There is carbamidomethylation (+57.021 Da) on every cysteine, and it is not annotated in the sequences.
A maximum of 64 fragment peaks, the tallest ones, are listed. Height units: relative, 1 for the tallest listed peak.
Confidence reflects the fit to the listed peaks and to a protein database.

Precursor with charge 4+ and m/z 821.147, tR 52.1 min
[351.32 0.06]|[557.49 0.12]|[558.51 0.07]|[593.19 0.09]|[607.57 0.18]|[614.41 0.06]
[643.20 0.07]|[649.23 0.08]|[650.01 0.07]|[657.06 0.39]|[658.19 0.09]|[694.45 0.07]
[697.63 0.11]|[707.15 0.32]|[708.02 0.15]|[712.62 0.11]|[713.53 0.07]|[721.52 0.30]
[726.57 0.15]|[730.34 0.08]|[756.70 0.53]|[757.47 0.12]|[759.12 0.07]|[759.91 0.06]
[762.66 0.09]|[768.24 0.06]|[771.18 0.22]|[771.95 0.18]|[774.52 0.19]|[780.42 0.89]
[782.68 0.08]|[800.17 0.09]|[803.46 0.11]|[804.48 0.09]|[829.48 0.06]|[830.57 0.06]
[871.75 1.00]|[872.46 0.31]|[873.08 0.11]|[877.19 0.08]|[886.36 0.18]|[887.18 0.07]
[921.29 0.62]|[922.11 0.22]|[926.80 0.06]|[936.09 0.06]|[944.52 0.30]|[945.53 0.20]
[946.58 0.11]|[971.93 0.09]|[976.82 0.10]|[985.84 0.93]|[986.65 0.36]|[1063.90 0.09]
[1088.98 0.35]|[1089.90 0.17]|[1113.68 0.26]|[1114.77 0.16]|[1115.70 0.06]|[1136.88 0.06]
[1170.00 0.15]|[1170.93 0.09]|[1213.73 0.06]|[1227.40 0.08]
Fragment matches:
mz,ion
871.75,y(15)²⁺
985.84,y(17)²⁺
780.42,y(21)³⁺
921.29,y(16)²⁺
756.70,y(13)²⁺
657.06,b(12)²⁺
707.15,y(12)²⁺
944.52,b(8)
721.52,b(13)²⁺
1113.68,y(9)
771.18,b(14)²⁺
945.53,b(8) isotope
607.57,b(11)²⁺
886.36,b(16)²⁺
1114.77,y(9) isotope
1170.00,y(21)²⁺
557.49,y(9)²⁺
1063.90,y(19)²⁺
1227.40,y(22)²⁺
730.34,b(6)
829.48,b(7)
1213.73,b(11)
614.41,y(16)³⁺
Best candidate: FAHNPYVDPDGVEVTEVDIAPFNTHEQIK
Confidence in the match: near certain, 99%
Also possible: none close
Explained intensity: 60% | Backbone bonds with an ion: 11 of 28 | From protein: Uncharacterized protein (Tb10.70.7650, Q38CI0) | Protein's organism: Trypanosoma brucei | Neutral mass: 3280.559 Da | Order not fixed by the main ion series: F1-Y6, P9-D10, T15-E16, D18-A20, P21-K29

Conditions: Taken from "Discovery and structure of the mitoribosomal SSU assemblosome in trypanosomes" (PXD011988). The sample was sourced from Trypanosoma brucei brucei TREU927. Sample details: strain: TREU927; material: affinity-purified mitoribosomal small subunit assembly intermediate. Peptides were produced with trypsin as the protease. The mass spectrometer used for acquisition was LTQ Orbitrap Elite. Fragments were measured at unit resolution, so match them within 0.5 m/z.